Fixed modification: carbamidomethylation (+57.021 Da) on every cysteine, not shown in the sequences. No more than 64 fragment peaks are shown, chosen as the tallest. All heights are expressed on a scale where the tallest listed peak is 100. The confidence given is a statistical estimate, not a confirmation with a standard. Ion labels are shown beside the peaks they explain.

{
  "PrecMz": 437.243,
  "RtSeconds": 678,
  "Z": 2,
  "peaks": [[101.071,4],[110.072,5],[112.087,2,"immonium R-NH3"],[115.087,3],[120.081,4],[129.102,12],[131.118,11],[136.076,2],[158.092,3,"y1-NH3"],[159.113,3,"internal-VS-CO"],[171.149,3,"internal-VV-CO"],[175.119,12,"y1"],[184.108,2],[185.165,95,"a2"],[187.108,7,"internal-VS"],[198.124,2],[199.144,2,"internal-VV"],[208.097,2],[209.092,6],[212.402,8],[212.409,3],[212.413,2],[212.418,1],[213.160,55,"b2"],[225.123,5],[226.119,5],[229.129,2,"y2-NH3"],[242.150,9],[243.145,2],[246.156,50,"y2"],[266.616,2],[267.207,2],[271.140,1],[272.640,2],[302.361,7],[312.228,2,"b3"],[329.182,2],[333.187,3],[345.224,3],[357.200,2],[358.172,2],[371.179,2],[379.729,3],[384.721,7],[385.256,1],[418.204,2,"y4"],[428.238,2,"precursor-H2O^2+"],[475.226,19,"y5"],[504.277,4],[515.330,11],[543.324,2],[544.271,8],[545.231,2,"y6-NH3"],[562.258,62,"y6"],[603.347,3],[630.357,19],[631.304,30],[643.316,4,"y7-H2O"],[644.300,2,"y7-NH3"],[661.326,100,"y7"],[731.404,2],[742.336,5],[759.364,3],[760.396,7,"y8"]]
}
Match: LVVSGGDAR, high, 99%
Modified residues: none
Calculated monoisotopic mass: 872.4716 Da
Backbone bonds with an ion: 7 of 8
Observed mass: 872.471 Da

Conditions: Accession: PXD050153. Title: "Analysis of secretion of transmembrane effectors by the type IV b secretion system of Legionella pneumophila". Organism: Legionella pneumophila. Enzyme: trypsin. Mass spectrometer: Q Exactive. Fragmentation method: HCD.